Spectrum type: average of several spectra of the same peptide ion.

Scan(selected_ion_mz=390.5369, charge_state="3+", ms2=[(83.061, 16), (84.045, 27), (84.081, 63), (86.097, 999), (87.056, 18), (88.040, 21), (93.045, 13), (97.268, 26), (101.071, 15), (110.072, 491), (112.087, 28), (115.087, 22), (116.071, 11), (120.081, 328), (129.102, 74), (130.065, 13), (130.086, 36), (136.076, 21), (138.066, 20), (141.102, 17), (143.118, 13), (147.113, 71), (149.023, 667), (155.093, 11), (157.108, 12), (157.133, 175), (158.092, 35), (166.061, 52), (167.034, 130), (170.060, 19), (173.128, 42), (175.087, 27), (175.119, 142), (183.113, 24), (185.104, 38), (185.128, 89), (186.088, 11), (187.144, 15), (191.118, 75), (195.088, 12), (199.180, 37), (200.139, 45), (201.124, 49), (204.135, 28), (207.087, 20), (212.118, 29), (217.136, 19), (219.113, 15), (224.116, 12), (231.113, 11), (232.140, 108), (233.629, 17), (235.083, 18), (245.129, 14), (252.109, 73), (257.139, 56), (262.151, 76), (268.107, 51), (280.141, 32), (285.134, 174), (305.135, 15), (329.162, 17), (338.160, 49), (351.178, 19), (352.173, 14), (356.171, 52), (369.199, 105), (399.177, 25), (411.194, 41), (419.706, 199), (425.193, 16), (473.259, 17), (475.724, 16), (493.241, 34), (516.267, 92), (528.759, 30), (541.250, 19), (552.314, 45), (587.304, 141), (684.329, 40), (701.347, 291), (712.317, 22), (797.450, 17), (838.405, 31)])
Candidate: IAFHNAFHGR [very high, 99%]
Mods: none | Elemental formula: C54H76N18O12 | Calculated monoisotopic mass: 1168.5890 Da | Matched intensity: 65% | Backbone bonds with an ion: 9 of 9 | Protein: Acetylornithine/succinyldiaminopimelate aminotransferase (argD, P18335) | Stretches of unproven order: none
Fragment ions: 175.119 y1, 232.140 y2, 369.199 y3, 185.104 y3 2+, 516.267 y4, 587.304 y5, 701.347 y6, 351.178 y6 2+, 838.405 y7, 419.706 y7 2+, 280.141 y7 3+, 493.241 y8 2+, 329.162 y8 3+, 528.759 y9 2+, 185.128 b2, 157.108 y1-H2O, 158.092 y1-NH3, 352.173 y3-NH3, 411.194 y7-NH3 2+, 157.133 a2, 186.088 internal NA, 191.118 internal AF-CO, 195.088 internal HG, 219.113 internal AF, 224.116 internal HN-CO, 252.109 internal HN, 257.139 internal FH-CO, 285.134 internal FH, 356.171 internal AFH, 399.177 internal FHN, 86.097 immonium L/I, 87.056 immonium N, 110.072 immonium H, 112.087 immonium R-NH3, 120.081 immonium F

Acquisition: Organism of origin: Escherichia coli. Dissociation method: HCD.